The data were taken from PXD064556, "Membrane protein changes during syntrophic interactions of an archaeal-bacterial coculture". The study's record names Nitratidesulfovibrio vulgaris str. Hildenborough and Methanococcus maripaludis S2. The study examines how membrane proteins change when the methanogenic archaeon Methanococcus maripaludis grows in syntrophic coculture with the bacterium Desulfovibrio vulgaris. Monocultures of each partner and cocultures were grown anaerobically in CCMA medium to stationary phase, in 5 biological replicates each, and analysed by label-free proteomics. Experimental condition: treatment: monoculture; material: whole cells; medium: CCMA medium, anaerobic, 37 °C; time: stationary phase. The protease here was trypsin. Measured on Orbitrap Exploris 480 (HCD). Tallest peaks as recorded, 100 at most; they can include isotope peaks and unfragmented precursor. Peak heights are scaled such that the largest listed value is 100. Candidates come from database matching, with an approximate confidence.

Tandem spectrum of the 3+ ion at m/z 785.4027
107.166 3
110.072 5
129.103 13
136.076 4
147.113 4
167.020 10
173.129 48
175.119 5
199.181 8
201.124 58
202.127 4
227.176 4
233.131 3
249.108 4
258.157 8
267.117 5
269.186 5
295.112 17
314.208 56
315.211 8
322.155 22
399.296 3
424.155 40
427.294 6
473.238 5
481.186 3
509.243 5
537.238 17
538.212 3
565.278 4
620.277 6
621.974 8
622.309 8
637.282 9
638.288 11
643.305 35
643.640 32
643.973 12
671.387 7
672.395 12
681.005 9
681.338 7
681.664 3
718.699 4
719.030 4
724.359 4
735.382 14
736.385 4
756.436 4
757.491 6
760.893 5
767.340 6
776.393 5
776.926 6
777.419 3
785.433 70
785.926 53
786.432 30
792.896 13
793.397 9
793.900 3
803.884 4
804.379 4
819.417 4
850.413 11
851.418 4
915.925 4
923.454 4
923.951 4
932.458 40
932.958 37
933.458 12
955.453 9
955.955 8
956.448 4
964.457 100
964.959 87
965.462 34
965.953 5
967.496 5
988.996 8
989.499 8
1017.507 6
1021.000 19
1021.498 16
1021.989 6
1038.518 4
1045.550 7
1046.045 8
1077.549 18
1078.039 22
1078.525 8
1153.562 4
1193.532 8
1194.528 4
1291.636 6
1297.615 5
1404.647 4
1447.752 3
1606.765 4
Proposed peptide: TVIIPMDHGVSSGPLDGIKDM[+15.9949]R
How sure: 0.50
Alternative assignments: TVIIPMDHGVSSGPLDGLKDM[+15.9949]R (confidence 0.50)
The sequence fits with Ile and with Leu.
What each peak is (best match): 110.072 H immonium, 173.129 a2, 175.119 y1, 199.181 int. II-CO, 201.124 b2, 202.127 b2 M+1, 227.176 int. II, 258.157 y2-CH4SO, 314.208 b3, 315.211 b3 M+1, 322.155 y2, 399.296 a4, 427.294 b4, 481.186 int. PMDH, 538.212 int. PMDHG, 565.278 y4, 637.282 int. PMDHGV, 671.387 y6-CH4SO, 681.005 y19+++, 681.338 y19+++ M+1, 718.699 y20+++, 719.030 y20+++ M+1, 724.359 y14++, 735.382 y6, 736.385 y6 M+1, 760.893 y15-CH4SO++, 792.896 y15++, 793.397 y15++ M+1, 793.900 y15++ M+2, 850.413 y7, 851.418 y7 M+1, 915.925 y17++, 932.458 y18-CH4SO++, 932.958 y18-CH4SO++ M+1, 933.458 y18-CH4SO++ M+2, 955.453 y18-H2O++, 955.955 y18-H2O++ M+1, 964.457 y18++, 964.959 y18++ M+1, 965.462 y18++ M+2, 988.996 y19-CH4SO++, 989.499 y19-CH4SO++ M+1, 1021.000 y19++, 1021.498 y19++ M+1, 1045.550 b10-H2O, 1077.549 y20++, 1291.636 y12